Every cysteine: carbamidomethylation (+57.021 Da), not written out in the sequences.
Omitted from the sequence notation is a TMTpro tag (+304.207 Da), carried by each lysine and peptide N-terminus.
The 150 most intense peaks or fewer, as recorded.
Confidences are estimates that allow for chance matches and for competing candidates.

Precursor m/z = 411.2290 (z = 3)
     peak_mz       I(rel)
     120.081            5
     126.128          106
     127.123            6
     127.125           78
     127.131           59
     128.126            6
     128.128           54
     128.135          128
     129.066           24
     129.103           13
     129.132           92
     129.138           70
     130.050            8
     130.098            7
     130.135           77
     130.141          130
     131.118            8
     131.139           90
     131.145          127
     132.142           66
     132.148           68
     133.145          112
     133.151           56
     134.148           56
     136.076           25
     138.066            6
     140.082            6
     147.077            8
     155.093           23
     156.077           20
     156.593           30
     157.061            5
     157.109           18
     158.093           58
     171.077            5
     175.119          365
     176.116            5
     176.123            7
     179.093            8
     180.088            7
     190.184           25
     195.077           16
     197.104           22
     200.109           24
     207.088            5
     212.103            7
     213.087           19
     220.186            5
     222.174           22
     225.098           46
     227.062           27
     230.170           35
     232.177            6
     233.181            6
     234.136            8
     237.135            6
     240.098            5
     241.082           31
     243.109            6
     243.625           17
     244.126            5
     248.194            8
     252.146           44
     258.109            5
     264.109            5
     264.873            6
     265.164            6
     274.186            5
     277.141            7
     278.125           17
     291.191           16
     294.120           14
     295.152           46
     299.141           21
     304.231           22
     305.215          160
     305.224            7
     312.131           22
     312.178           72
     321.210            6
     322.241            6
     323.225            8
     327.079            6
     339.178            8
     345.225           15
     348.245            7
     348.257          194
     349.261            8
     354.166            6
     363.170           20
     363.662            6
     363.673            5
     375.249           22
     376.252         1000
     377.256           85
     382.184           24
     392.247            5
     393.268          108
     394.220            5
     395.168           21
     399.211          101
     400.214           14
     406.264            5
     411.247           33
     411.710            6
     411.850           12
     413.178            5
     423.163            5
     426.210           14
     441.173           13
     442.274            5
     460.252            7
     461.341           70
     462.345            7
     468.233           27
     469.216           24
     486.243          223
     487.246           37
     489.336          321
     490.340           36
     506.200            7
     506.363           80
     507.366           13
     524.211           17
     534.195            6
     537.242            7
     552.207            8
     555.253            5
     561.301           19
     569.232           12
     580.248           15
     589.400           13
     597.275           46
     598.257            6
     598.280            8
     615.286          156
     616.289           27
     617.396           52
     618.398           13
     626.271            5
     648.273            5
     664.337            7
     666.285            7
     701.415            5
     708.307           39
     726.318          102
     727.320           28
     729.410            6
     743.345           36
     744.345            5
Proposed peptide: ALQESSHR (confidence 99%)
Formula: C45[13C]7H87N15[15N]2O17; Theoretical neutral mass: 1230.6641 Da; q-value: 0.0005; Neutral mass: 1230.665 Da
Ions assigned: 376.252 = b1; 175.119 = y1; 489.336 = b2; 486.243 = y4; 348.257 = a1; 305.215 = intact tag; 615.286 = y5; 130.141 = tag reporter; 128.135 = tag reporter; 131.145 = tag reporter; 133.145 = tag reporter; 126.128 = tag reporter; 726.318 = y6-NH3; 399.211 = y3; 129.132 = tag reporter; 131.139 = tag reporter; 377.256 = b1 iso1; 127.125 = tag reporter; 130.135 = tag reporter; 312.178 = y2; 461.341 = a2; 129.138 = tag reporter; 132.148 = tag reporter; 132.142 = tag reporter; 127.131 = tag reporter; 158.093 = y1-NH3; 134.148 = tag reporter; 133.151 = tag reporter; 128.128 = tag reporter; 617.396 = b3; 295.152 = y2-NH3; 225.098 = int. SH; 597.275 = y5-H2O; 487.246 = y4 iso1; 490.340 = b2 iso1; 743.345 = y6; 156.593 = y2++; 727.320 = y6-NH3 iso1; 468.233 = y4-H2O; 616.289 = y5 iso1; 200.109 = y3++; 382.184 = y3-NH3; 469.216 = y4-NH3; 312.131 = int. SSH; 197.104 = int. SH-CO; 299.141 = y5-H2O++; 363.170 = y6-H2O++; 157.109 = y1-H2O; 243.625 = y4++; 294.120 = int. SSH-H2O; 400.214 = y3 iso1; 618.398 = b3 iso1; 441.173 = int. ESSH; 589.400 = a3; 598.280 = y5-H2O iso1; 349.261 = a1 iso1; 462.345 = a2 iso1; 176.123 = y1 iso1; 363.662 = y6-NH3++; 128.126 = tag reporter; 127.123 = tag reporter; 598.257 = y5-NH3; 729.410 = b4-NH3; 258.109 = int. QE; 744.345 = y6 iso1; 240.098 = int. QE-H2O; 207.088 = int. SH-H2O; 244.126 = y4++ iso1; 363.673 = y6-H2O++ iso1

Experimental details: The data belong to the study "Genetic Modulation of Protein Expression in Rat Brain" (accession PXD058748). Source species: Rattus norvegicus. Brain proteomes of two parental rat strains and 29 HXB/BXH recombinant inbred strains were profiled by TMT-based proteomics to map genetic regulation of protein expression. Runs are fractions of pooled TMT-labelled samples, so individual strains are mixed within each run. Enzyme used for proteolysis: trypsin. Tandem mass spectra were obtained on Orbitrap Fusion by means of HCD fragmentation.